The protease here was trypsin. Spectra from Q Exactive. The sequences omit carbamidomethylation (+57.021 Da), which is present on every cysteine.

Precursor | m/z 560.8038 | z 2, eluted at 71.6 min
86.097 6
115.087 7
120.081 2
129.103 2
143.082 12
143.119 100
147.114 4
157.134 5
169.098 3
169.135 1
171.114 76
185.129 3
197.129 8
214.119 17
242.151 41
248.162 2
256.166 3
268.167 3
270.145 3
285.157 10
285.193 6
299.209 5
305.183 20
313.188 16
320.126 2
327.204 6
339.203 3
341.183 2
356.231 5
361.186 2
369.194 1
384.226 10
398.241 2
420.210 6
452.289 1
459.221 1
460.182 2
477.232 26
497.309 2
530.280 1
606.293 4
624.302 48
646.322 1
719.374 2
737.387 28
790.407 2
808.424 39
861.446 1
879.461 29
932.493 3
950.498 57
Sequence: AVAAAIFGDGTK (very high)
Mods: none
Elemental formula: C50H81N13O16
Bonds covered: 10 of 11
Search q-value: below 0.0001
Precursor neutral mass: 1119.593 Da
Annotation: 86.097 (imm. L/I), 115.087 (internal AA-CO), 120.081 (imm. F), 129.103 (y1-H2O), 143.082 (internal AA), 143.119 (a2), 147.114 (y1), 157.134 (internal AI-CO), 171.114 (b2), 185.129 (internal AI), 214.119 (internal AAA), 242.151 (b3), 248.162 (y2), 256.166 (internal AAI), 285.193 (a4), 305.183 (y3), 313.188 (b4), 320.126 (internal FGD), 327.204 (internal AAAI), 356.231 (a5), 369.194 (y7 2+), 384.226 (b5), 420.210 (y4), 459.221 (y5-H2O), 477.232 (y5), 497.309 (b6), 606.293 (y6-H2O), 624.302 (y6), 719.374 (y7-H2O), 737.387 (y7), 790.407 (y8-H2O), 808.424 (y8), 861.446 (y9-H2O), 879.461 (y9), 932.493 (y10-H2O), 950.498 (y10)